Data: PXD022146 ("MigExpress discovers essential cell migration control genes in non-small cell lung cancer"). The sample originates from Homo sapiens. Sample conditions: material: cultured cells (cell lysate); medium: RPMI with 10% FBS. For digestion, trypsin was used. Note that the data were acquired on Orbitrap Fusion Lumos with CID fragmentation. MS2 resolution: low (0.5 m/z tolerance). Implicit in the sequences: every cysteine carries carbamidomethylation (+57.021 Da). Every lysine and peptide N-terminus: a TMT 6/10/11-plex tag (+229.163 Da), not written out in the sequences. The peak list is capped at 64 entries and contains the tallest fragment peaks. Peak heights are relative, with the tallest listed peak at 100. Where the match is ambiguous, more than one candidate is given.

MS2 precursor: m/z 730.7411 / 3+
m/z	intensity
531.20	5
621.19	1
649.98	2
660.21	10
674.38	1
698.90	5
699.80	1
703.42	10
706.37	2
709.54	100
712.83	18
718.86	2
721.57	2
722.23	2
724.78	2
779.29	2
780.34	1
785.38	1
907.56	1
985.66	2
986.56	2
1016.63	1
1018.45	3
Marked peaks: b(8)++ (706.37) | y(5)+ (722.23) | y(6)+ (779.29) | y(6)+ isotope (780.34)
Top candidate: M[+15.9949]GQKEYSIGTGSTK
ID confidence: probable, 90%
Mods: oxidation on M1; Elemental formula: C86[13C]12H163N20[15N]3O30S; Theoretical neutral mass: 2189.1971 Da; Precursor mass error: +2.0 ppm; Explained intensity: 4%; Cleavages seen: 2 of 13; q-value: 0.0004; Measured neutral mass: 2189.201 Da; Residues the ladder does not order: M1-I8, T10-K14